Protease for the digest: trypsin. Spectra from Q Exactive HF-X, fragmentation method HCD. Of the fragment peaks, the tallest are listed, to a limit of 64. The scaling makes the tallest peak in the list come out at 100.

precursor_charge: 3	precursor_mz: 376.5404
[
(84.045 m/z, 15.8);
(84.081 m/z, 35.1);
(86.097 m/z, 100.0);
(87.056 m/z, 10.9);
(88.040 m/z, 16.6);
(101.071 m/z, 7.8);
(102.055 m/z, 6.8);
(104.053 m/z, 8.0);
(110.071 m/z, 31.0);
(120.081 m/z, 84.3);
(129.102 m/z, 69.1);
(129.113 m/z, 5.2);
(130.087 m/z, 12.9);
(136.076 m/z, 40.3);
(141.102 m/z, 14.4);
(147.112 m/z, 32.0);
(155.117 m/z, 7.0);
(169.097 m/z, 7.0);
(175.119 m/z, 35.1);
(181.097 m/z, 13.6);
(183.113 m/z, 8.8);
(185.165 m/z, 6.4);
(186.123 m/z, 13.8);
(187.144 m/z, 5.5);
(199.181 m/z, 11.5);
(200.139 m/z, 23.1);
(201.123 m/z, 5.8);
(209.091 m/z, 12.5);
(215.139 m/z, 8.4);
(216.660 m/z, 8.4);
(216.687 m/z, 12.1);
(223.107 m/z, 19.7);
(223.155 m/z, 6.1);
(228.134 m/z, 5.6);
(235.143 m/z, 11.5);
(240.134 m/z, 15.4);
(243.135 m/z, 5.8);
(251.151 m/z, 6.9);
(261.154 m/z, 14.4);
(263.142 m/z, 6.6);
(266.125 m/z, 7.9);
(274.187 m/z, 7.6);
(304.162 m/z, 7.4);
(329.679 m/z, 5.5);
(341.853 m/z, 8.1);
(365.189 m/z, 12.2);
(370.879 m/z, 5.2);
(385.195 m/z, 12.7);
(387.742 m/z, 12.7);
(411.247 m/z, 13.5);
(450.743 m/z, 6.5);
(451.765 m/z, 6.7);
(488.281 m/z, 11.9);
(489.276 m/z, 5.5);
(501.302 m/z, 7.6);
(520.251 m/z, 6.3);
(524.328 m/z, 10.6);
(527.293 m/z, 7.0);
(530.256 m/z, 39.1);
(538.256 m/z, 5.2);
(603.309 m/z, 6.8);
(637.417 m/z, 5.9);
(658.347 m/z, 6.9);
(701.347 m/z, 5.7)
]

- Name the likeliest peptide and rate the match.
  NLLEKPEER (confidence 98%)

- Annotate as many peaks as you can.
    86.097 imm L/I
  530.256 y4+
  84.081 imm K-NH3
  175.119 y1+
  200.139 a2+
  84.045 imm E-H2O
  385.195 y6-H2O++
  87.056 a1+
  304.162 y2+
  658.347 y5+
  102.055 imm E
  450.743 y7++
  228.134 b2+
  329.679 y5++
  129.113 imm R

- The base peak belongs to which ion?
  m/z 86.097 = imm L/I; the immonium ion of leucine or isoleucine.

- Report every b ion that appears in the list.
  b2.

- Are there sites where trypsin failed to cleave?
  The peptide contains none.